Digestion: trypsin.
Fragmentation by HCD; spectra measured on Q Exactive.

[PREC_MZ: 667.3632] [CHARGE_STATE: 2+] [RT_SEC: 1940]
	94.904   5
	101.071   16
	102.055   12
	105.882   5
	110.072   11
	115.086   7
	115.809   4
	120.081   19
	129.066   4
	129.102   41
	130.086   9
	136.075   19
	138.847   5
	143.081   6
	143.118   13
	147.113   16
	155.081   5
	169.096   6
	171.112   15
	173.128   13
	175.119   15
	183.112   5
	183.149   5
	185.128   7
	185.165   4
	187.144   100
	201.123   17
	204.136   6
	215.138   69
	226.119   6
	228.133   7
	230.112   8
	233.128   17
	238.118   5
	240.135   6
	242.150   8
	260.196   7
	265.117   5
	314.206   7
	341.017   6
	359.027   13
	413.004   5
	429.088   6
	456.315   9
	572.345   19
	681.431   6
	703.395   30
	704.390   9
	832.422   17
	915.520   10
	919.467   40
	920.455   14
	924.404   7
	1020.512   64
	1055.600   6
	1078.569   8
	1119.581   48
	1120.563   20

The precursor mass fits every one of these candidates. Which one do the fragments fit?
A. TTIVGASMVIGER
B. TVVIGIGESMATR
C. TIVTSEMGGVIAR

C (TIVTSEMGGVIAR).

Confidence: high
Peak assignments: a2 187.144; b2 215.138; y10 1020.512; y11 1119.581; y9 919.467; y7 703.395; y6 572.345; int(VT) 201.123; y1 175.119; int(VT-CO) 173.128; imm E 102.055; b3 314.206; int(IA) 185.128; int(VT-H2O) 183.112